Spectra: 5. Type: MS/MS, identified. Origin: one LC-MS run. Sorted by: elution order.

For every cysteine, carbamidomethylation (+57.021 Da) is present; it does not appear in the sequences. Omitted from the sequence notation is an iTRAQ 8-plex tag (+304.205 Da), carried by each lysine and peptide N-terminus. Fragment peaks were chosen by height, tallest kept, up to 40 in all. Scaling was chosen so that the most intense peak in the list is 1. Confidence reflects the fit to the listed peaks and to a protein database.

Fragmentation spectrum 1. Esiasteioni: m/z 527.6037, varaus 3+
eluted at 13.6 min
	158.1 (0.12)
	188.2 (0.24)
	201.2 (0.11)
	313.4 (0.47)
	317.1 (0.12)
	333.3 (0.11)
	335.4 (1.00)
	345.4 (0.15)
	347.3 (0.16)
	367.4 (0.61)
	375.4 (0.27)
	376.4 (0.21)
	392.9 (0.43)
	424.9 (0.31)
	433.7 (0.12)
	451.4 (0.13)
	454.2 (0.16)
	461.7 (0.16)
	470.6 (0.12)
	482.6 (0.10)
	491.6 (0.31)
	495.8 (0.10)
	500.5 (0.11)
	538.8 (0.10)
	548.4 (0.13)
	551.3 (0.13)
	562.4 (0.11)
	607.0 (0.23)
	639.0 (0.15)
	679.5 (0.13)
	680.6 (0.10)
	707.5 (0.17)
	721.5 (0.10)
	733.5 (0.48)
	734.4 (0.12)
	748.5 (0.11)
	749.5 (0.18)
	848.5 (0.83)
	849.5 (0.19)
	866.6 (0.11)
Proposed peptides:
1. AELDDTPM[+15.9949]RGR, 99%
PTMs: oxidation on M8; Molecular formula: C57[13C]7H109N20[15N]O23S; Mass error: -2.4 ppm; Explained intensity: 27%; Observed mass: 1579.789 Da
Matched peaks: y(7) or b(5) (848.5); y(6)^2 (367.4); y(6) or b(4) (733.5); y(7)^2 or b(5)^2 (424.9); y(8)^2 (482.6); y(9)^2 (538.8)

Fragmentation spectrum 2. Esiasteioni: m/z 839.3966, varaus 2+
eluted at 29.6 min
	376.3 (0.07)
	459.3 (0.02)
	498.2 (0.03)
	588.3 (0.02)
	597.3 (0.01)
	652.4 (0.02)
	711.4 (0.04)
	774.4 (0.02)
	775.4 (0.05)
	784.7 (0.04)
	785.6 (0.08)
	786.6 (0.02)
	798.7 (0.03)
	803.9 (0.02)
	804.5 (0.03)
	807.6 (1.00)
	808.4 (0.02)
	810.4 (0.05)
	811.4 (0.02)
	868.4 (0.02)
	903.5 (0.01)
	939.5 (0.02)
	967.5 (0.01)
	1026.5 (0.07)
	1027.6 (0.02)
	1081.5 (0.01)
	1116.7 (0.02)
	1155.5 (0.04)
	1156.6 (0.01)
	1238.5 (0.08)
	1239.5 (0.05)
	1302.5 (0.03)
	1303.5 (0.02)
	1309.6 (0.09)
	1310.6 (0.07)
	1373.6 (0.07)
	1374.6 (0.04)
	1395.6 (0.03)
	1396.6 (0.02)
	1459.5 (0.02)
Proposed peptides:
1. AM[+15.9949]ESEVNVCYR, 90%
PTMs: oxidation on M2; Molecular formula: C62[13C]7H112N19[15N]O24S2; Mass error: -1.1 ppm; Explained intensity: 19%; Observed mass: 1676.779 Da
Matched peaks: y(8) (1026.5); b(1) (376.3); y(6) (810.4); y(9) (1155.5); y(10) (1302.5); y(3) (498.2); y(8)+i (1027.6); y(6)+i (811.4); b(5) (868.4); b(3) (652.4); y(10)+i (1303.5); y(9)+i (1156.6); b(7) (1081.5); y(4) (597.3); b(6) (967.5)

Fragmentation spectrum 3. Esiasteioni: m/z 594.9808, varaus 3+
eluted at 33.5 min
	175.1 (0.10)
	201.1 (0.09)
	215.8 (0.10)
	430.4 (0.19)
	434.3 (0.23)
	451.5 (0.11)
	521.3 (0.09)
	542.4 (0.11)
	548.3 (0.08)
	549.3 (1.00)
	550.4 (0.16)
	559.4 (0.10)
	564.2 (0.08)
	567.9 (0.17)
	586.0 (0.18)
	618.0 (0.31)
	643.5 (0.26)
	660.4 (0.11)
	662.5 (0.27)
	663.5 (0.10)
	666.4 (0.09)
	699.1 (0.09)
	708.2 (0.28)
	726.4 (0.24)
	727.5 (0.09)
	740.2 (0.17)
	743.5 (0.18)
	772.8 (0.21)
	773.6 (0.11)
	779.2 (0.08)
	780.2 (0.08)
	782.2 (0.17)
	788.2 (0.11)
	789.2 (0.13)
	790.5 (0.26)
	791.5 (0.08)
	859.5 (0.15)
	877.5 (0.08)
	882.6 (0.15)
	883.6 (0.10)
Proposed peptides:
1. EDIQSVM[+15.9949]TEVRR, 99%
PTMs: oxidation on M7; Molecular formula: C66[13C]7H127N22[15N]O26S; Mass error: -2.4 ppm; Explained intensity: 52%; Observed mass: 1781.921 Da
Matched peaks: b(2) (549.3); y(10)^2 (618.0); b(3) (662.5); b(4) (790.5); b(1) (434.3); y(3) (430.4); b(2)+i (550.4); b(5)-H2O (859.5); y(4)-NH3 (542.4); y(5) (660.4); y(4) (559.4); b(3)+i (663.5); y(3)^2 (215.8); y(1) (175.1); a(2) (521.3); b(5) (877.5); b(4)+i (791.5)

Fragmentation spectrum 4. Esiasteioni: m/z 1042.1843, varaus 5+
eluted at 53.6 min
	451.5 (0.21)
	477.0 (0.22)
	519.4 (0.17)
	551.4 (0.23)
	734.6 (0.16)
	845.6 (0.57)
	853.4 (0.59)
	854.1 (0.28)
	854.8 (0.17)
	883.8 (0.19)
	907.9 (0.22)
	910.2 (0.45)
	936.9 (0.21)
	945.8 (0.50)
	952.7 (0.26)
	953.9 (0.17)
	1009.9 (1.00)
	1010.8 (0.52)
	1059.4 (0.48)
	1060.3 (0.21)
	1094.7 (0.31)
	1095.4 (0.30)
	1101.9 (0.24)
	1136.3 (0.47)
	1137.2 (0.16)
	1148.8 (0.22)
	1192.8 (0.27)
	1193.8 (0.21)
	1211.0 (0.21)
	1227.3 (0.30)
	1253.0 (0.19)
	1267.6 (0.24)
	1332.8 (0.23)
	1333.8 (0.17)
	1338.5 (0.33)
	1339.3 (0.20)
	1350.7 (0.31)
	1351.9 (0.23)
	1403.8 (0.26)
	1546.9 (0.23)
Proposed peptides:
1. QSKPVTTPEEIAQVATISANGDKDIGNIISDAM[+15.9949]KK, 90%
PTMs: oxidation on M33; Molecular formula: C191[13C]35H385N58[15N]5O72S; Mass error: -5.7 ppm; Explained intensity: 52%; Observed mass: 5205.885 Da
Matched peaks: b(13)^2 (1009.9); b(10)^2 (853.4); b(12)^2 (945.8); b(14)^2 (1059.4); b(11)^2 (910.2); b(15)^2 (1094.7); b(17)-H2O^2 (1192.8); b(3) (952.7); y(4) (1101.9); y(15)^2 (1267.6); b(7)-H2O (1332.8); y(4)^2 (551.4); y(11)^2 (907.9); b(3)^2 (477.0); b(5) (1148.8); y(1) (451.5); y(2) (883.8); b(7)-H2O+i (1333.8); b(3)+i (953.9)

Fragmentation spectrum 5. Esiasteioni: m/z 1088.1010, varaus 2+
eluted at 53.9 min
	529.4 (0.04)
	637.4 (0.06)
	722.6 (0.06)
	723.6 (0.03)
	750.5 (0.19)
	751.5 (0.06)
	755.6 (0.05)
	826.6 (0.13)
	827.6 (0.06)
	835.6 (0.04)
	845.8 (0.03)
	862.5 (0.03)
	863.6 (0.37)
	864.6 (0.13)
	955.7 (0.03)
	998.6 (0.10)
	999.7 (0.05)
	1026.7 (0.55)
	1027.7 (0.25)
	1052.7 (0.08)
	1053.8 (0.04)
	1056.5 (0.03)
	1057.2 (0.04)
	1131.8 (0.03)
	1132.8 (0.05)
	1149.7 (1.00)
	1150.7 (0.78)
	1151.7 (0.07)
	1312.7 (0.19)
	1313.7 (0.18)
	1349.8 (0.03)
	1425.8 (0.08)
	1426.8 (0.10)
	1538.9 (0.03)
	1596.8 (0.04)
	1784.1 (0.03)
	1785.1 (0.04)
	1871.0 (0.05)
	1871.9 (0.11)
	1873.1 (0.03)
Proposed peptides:
1. STSGLLYPPEAPELQIR, 99%
PTMs: only the fixed ones; Molecular formula: C91[13C]7H159N24[15N]O30; Mass error: -0.7 ppm; Explained intensity: 90%; Observed mass: 2174.187 Da
Matched peaks: y(10) (1149.7); y(10)+i (1150.7); b(7) (1026.7); b(6) (863.6); b(7)+i (1027.7); b(5) (750.5); y(11) (1312.7); y(11)+i (1313.7); y(7) (826.6); b(6)+i (864.6); a(7) (998.6); y(12) (1425.8); y(9) (1052.7); b(4) (637.4); b(5)+i (751.5); y(7)+i (827.6); a(5) (722.6); b(15)-NH3 (1871.0); y(6) (755.6); y(10)-NH3 (1132.8); y(9)+i (1053.8); a(6) (835.6); y(4) (529.4); y(16)+i (1785.1); y(16) (1784.1); b(10) (1349.8); y(8) (955.7); y(10)-H2O (1131.8); y(13) (1538.9)

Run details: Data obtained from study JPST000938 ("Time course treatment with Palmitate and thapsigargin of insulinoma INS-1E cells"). Organism of origin: Rattus rattus. Conditions of this sample: material: INS-1E insulinoma cells; strain: INS-1E. The protein sample was treated with trypsin for digestion. The fragmentation method was CID, and the measurements were made on LTQ Orbitrap Velos. Fragments were measured at unit resolution, so match them within 0.5 m/z.